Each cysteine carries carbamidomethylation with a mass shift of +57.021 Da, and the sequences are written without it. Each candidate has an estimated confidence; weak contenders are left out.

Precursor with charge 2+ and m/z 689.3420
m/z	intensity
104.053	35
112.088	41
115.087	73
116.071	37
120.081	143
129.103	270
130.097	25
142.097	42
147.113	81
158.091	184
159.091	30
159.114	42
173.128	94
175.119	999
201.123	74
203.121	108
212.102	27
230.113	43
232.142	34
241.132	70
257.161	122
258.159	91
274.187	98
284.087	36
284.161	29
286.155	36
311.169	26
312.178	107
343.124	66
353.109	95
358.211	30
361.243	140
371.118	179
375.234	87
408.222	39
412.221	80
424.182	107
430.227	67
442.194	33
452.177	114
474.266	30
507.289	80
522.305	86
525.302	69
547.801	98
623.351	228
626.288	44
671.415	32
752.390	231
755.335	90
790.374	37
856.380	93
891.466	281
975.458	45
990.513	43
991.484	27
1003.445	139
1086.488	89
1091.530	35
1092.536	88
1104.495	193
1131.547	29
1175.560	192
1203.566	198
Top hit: [Gln->pyro-Glu]-QGDSVRETFTVR
Certainty: 99%
Also possible: none
Molecular formula: C58H92N18O21
Matched intensity: 64%
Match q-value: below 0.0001
Measured neutral mass: 1376.669 Da
Stretches of unproven order: Q1-D3, V5-R6
Assigned peaks:
104.053	35	none
112.088	41	immonium R-NH3
115.087	73	none
116.071	37	none
120.081	143	immonium F
129.103	270	none
130.097	25	none
142.097	42	none
147.113	81	none
158.091	184	y1-NH3
159.091	30	none
159.114	42	none
173.128	94	internal TV-CO
175.119	999	y1
201.123	74	internal TV
203.121	108	none
212.102	27	none
230.113	43	none
232.142	34	none
241.132	70	none
257.161	122	y2-NH3
258.159	91	none
274.187	98	y2
284.087	36	b3
284.161	29	none
286.155	36	none
311.169	26	none
312.178	107	none
343.124	66	a4
353.109	95	b4-H2O
358.211	30	y3-NH3
361.243	140	none
371.118	179	b4
375.234	87	y3
408.222	39	none
412.221	80	none
424.182	107	none
430.227	67	none
442.194	33	none
452.177	114	b5-H2O
474.266	30	none
507.289	80	none
522.305	86	y4
525.302	69	none
547.801	98	y9++
623.351	228	y5
626.288	44	b6
671.415	32	none
752.390	231	y6
755.335	90	b7
790.374	37	none
856.380	93	b8
891.466	281	y7-NH3
975.458	45	a9
990.513	43	none
991.484	27	none
1003.445	139	b9
1086.488	89	b10-H2O
1091.530	35	none
1092.536	88	none
1104.495	193	b10
1131.547	29	none
1175.560	192	none
1203.566	198	b11

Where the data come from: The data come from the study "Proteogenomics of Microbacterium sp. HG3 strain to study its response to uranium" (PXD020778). The sample derives from Microbacterium sp. Conditions of this sample: strain: HG3. Enzyme: trypsin. Spectra were acquired on Q Exactive HF.